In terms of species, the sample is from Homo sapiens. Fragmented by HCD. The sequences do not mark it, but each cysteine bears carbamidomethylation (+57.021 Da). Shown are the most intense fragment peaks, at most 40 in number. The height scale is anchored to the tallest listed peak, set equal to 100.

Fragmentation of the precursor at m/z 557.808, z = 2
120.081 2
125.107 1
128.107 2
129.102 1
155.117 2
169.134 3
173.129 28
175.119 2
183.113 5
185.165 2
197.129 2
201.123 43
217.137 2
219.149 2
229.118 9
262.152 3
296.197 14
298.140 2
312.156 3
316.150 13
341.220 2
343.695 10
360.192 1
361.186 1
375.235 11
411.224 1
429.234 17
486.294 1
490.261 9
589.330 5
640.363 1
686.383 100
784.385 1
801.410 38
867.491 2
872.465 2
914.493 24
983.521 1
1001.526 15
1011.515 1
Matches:
* ISIDPVDLSR, confident, 99%
Mods: none
Theoretical neutral mass: 1113.6030 Da
Explained intensity: 93%
Backbone bonds with an ion: 9 of 9
Organism: Homo sapiens
Order taken from the database: none
Labelled peaks:
m/z 175.119: y1
m/z 262.152: y2
m/z 375.235: y3
m/z 490.261: y4
m/z 589.330: y5
m/z 686.383: y6
m/z 343.695: y6^2
m/z 801.410: y7
m/z 914.493: y8
m/z 1001.526: y9
m/z 201.123: b2
m/z 429.234: b4
m/z 784.385: y7-NH3
m/z 983.521: y9-H2O
m/z 183.113: b2-H2O
m/z 296.197: b3-H2O
m/z 411.224: b4-H2O
m/z 173.129: a2
m/z 169.134: PV-CO internal
m/z 197.129: PV internal
m/z 229.118: ID internal
m/z 298.140: SID-H2O internal
m/z 312.156: DPV internal
m/z 316.150: SID internal